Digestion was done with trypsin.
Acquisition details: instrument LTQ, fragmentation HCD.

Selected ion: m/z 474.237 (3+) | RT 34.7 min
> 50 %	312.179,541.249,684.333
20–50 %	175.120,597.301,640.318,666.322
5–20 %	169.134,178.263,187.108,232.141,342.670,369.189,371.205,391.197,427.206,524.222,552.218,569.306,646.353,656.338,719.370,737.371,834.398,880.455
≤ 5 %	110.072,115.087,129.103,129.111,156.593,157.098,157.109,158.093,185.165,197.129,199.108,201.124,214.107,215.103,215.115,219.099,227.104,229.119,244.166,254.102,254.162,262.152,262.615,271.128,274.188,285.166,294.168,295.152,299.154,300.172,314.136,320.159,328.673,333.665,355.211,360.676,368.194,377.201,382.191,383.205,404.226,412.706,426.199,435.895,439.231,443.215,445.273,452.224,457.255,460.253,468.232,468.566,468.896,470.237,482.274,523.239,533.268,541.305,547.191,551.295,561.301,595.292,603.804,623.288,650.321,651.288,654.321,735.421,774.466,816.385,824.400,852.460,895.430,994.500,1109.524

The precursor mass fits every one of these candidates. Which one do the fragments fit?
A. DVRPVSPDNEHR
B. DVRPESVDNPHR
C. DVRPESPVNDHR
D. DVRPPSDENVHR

DVRPESPVNDHR (C).

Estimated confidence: secure
Marked peaks: 110.072 (immonium H), 156.593 (y2^2), 157.109 (y1-H2O), 158.093 (y1-NH3), 169.134 (internal PV-CO), 175.120 (y1), 187.108 (a2), 197.129 (internal PV), 199.108 (internal PE-CO), 214.107 (y3^2), 215.103 (b2), 227.104 (internal PE), 254.162 (internal RP), 262.615 (y4-NH3^2), 271.128 (y4^2), 294.168 (y2-H2O), 295.152 (y2-NH3), 299.154 (b5^2), 312.179 (y2), 314.136 (internal PES), 333.665 (b6-H2O^2), 342.670 (b6^2), 360.676 (y6-NH3^2), 369.189 (y6^2), 371.205 (b3), 382.191 (b7-H2O^2), 383.205 (internal RPE), 391.197 (b7^2), 412.706 (y7^2), 426.199 (internal PVND), 427.206 (y3), 435.895 (y11^3), 468.232 (prec-H2O^3), 468.566 (prec-NH3^3), 468.896 (prec-NH3^3 M+1), 470.237 (internal RPES), 482.274 (internal VRPE), 523.239 (y4-H2O), 524.222 (y4-NH3), 541.249 (y4), 569.306 (a5), 595.292 (y10-NH3^2), 597.301 (b5), 603.804 (y10^2), 623.288 (y5-NH3), 640.318 (y5), 656.338 (a6), 666.322 (b6-H2O), 684.333 (b6), 737.371 (y6), 824.400 (y7), 852.460 (a8), 880.455 (b8), 994.500 (b9), 1109.524 (b10)